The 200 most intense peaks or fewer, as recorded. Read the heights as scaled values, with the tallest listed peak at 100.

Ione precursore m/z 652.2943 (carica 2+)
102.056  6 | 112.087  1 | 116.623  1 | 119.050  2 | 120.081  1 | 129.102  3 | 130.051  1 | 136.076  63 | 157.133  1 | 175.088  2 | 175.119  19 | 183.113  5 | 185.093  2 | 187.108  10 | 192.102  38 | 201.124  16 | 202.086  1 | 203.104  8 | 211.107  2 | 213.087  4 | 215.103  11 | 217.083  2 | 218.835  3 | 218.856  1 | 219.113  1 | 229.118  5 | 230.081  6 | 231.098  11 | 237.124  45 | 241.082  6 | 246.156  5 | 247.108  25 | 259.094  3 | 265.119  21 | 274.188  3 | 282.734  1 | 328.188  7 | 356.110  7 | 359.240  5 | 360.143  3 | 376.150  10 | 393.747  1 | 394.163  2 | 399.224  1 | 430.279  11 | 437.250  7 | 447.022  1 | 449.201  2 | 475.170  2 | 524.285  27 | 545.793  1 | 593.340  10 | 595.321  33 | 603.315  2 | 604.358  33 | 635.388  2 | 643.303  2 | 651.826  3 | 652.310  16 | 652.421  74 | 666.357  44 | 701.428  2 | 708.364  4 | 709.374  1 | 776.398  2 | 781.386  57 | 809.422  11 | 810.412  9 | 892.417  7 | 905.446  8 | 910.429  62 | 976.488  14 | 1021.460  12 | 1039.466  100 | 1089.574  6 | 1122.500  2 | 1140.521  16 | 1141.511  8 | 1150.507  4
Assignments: y1 = 175.12, y2 = 274.19, y3 = 437.25, y4 = 524.29, y5 = 595.32, y6 = 666.36, y7 = 781.39, y8 = 910.43, y9 = 1039.47, y10 = 1140.52, b2 = 265.12, b3 = 394.16, y8-H2O = 892.42, y9-H2O = 1021.46, y10-H2O = 1122.50, b2-H2O = 247.11, b3-H2O = 376.15, a2 = 237.12, int. TE-CO = 203.10, int. TE-H2O = 213.09, int. TE = 231.10, int. EE-H2O = 241.08, int. EE = 259.09, int. TEE = 360.14, int. TEED = 475.17, imm. E = 102.06, imm. R-NH3 = 112.09, imm. Y = 136.08
Best hit: YTEEDAASYVR (firm, 99%)
PTMs: none
Elemental formula: C56H82N14O22
Calculated mass: 1302.5728 Da
Precursor mass error: +0.9 ppm
Explained intensity: 62%
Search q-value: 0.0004
Organism: Homo sapiens
Observed mass: 1302.574 Da
Probably co-isolated: DVIAEGDPGFKR, charge 2, m/z 652.34; its peaks: b2 = 215.10, b3 = 328.19, b4 = 399.22, y5 = 604.36, y8 = 905.45, y9 = 976.49, y10 = 1089.57

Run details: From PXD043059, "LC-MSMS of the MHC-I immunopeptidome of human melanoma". In terms of species, the sample is from Homo sapiens. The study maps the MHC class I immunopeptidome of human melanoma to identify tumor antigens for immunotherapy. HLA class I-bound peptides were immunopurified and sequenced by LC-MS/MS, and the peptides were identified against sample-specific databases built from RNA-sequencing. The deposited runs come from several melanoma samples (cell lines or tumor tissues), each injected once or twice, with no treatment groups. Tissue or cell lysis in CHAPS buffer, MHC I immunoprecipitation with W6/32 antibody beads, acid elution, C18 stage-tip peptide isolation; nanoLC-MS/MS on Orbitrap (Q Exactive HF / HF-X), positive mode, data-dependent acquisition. The sample: extract: MHC class I immunoprecipitated peptides. Prep note: protease digestion skipped.